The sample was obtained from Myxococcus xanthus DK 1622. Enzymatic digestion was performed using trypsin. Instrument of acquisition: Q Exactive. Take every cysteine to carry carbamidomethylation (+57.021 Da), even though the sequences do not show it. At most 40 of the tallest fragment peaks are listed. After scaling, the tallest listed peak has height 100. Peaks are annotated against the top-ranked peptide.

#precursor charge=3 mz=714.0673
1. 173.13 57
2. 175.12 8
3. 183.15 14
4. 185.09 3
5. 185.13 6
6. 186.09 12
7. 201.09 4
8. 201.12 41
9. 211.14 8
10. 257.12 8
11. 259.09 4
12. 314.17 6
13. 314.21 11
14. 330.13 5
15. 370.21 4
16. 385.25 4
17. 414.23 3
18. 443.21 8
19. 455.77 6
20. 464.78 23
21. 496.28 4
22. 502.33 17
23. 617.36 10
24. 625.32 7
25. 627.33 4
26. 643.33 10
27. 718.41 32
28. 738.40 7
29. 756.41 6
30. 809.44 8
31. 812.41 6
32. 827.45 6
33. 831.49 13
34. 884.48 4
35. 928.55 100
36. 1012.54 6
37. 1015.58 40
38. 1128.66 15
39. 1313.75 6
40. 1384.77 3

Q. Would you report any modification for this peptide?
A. Negative.

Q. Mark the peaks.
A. 175.12 is y1 | 502.33 is y4 | 617.36 is y5 | 718.41 is y6 | 831.49 is y7 | 928.55 is y8 | 464.78 is y8++ | 1015.58 is y9 | 1128.66 is y10 | 1313.75 is y12 | 1384.77 is y13 | 201.12 is b2 | 314.21 is b3 | 385.25 is b4 | 643.33 is b6 | 756.41 is b7 | 827.45 is b8 | 884.48 is b9 | 1012.54 is b10 | 455.77 is y8-H2O++ | 625.32 is b6-H2O | 738.40 is b7-H2O | 809.44 is b8-H2O | 173.13 is a2 | 183.15 is int(PL-CO) | 185.09 is int(SP) | 185.13 is int(LA) | 186.09 is int(GQ) | 201.09 is int(AE) | 211.14 is int(PL) | 257.12 is int(AGQ) | 259.09 is int(EE) | 314.17 is int(LAE) | 330.13 is int(AEE) | 370.21 is int(LAGQ) | 443.21 is int(LAEE)

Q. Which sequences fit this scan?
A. TVLAEELAGQLSPLTDTLLR
Probability correct: 0.99
Could also be: none close

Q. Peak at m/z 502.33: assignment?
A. You are looking at y4 at m/z 502.33, which corresponds to the last 4 residues (TLLR), charge 1+.

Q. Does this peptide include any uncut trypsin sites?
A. None.

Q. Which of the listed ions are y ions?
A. y1, y4, y5, y6, y7, y8, y9, y10, y12 and y13.

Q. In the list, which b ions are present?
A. b2, b3, b4, b6, b7, b8, b9 and b10.